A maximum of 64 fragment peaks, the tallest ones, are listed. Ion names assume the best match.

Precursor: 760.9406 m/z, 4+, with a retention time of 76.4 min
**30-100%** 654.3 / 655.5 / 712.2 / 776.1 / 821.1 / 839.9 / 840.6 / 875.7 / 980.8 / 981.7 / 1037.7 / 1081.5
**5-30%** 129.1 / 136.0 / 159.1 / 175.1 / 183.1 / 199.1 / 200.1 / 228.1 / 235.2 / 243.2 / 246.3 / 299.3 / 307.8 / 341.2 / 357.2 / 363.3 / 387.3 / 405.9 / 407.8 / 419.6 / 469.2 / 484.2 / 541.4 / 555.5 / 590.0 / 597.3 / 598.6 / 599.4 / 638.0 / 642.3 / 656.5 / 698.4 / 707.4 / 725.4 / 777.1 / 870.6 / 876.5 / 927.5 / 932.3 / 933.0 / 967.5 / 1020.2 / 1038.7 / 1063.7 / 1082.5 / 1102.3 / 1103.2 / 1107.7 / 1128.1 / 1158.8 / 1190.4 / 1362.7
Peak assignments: no assignments
Peptide call: none found
Observed mass: 3039.733 Da

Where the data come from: Protein digestion was performed with trypsin. Fragment spectra were generated by HCD and measured on Orbitrap Fusion. Fragment m/z values are accurate only to about 0.5.